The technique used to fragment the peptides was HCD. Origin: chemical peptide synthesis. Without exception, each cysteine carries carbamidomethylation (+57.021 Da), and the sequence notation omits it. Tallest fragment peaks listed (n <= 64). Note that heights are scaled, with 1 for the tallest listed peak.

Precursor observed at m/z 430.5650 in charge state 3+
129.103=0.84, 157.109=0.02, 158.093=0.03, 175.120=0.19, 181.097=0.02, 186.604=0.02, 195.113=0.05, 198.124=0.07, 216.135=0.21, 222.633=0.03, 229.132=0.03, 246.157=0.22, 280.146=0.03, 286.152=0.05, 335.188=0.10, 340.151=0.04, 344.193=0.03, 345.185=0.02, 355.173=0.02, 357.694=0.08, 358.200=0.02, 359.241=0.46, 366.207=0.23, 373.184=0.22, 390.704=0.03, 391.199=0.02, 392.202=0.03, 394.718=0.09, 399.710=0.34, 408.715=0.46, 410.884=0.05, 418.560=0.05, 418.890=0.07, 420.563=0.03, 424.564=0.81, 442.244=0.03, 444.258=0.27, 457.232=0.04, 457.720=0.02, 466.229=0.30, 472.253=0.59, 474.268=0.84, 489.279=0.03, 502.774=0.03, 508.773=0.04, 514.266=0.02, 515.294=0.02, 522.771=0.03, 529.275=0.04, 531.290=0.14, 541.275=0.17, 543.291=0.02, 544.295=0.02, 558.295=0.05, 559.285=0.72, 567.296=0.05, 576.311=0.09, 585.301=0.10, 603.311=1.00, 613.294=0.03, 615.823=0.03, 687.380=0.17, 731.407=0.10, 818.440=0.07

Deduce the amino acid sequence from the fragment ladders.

Neutral mass 1288.673 Da (precursor m/z 430.5650, 3+).

y ions in order from the C-terminus, measured from water plus a proton (19.018):
y1 175.120: +156.102 = R
y2 246.157: +71.037 = A
y3 359.241: +113.084 = L/I
y4 474.268: +115.027 = D
y5 603.311: +129.043 = E
y6 731.407: +128.096 = K
y7 818.440: +87.033 = S
Step from the final y ion to the whole peptide (MH+): 471.24 = residues left unassigned

From a start of one proton (1.007), the b ions read from the N-terminal end:
b2 286.152: +285.145 = possibly E + R, or V + W (order not shown)
b3 373.184: +87.032 = S
b4 472.253: +99.069 = V
b5 559.285: +87.032 = S
b6 687.380: +128.095 = K

These steps get as far as <gap 285.145>SVSKEDLAR, leaving the gaps open. L stands for leucine or isoleucine, which have the same mass.

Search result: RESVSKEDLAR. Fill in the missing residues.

RE accounts for the 285.145 gap (calc. 285.144).
The peptide's calculated mass is 1288.674 Da.

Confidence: confident
Ion assignments: 603.311 = y5, 474.268 = y4, 424.564 = p-H2O³⁺, 559.285 = b5, 472.253 = b4, 359.241 = y3, 408.715 = b7²⁺, 399.710 = b7-H2O²⁺, 466.229 = b8²⁺, 444.258 = a4, 366.207 = y6²⁺, 246.157 = y2, 373.184 = b3, 216.135 = internal-SK, 175.120 = y1, 687.380 = b6, 541.275 = b5-H2O, 531.290 = a5, 335.188 = b6-H2O²⁺, 731.407 = y6, 585.301 = y5-H2O, 357.694 = y6-NH3²⁺, 198.124 = internal-SK-H2O, 818.440 = y7, 558.295 = b10²⁺, 286.152 = b2, 567.296 = y10²⁺, 502.774 = y9²⁺, 344.193 = b6²⁺, 522.771 = b9²⁺, 229.132 = y2-NH3, 158.093 = y1-NH3, 280.146 = b5²⁺, 355.173 = b3-H2O, 345.185 = a3, 457.720 = b8-NH3²⁺, 157.109 = y1-H2O